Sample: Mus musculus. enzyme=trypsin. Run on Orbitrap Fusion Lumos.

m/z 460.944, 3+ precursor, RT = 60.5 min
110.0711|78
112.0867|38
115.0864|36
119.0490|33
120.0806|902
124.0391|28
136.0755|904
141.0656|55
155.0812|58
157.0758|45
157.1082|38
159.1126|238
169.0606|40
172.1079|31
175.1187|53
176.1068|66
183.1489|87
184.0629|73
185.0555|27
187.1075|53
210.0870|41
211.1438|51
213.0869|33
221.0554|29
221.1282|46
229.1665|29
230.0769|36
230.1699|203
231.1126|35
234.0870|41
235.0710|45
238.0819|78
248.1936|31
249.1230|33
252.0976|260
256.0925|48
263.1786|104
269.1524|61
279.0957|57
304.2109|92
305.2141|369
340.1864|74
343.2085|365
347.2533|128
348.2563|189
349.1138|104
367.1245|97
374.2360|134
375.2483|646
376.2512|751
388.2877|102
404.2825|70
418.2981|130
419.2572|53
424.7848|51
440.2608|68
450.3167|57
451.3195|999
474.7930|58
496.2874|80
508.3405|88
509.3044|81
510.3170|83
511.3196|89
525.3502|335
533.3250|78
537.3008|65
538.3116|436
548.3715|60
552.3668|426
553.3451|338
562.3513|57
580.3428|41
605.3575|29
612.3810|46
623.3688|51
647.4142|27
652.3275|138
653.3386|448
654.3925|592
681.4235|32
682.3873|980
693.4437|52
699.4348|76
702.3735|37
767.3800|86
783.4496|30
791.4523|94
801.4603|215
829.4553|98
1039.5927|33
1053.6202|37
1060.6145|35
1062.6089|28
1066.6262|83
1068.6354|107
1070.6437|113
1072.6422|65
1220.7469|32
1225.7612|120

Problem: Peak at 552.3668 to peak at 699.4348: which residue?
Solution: The distance between the peaks is 147.0680, which fits the residue mass of phenylalanine (F), 147.0684.

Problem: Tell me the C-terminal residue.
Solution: Lysine, i.e. K.

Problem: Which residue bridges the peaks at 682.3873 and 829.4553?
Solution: Measured gap 147.0680 versus residue mass 147.0684: a match to phenylalanine (F).

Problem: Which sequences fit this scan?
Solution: SVRPLEFTK[+304.2071]
Probability: 99%
Competing matches: none in contention

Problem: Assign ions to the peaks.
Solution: 112.0867 = imm(R-NH3) | 120.0806 = imm(F) | 159.1126 = a2+ | 172.1079 = b3++ | 187.1075 = b2+ | 305.2141 = tag ion | 340.1864 = internal-PLE | 343.2085 = b3+ | 440.2608 = b4+ | 451.3195 = y1+ | 496.2874 = internal-RPLE | 525.3502 = a5+ | 552.3668 = y2+ | 553.3451 = b5+ | 654.3925 = a6+ | 681.4235 = y3-H2O+ | 682.3873 = b6+ | 699.4348 = y3+ | 801.4603 = a7+ | 829.4553 = b7+

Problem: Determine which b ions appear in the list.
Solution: b2, b3, b4, b5, b6 and b7.

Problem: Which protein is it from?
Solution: Matrilin-3 (Matn3, O35701), residues 88 to 96.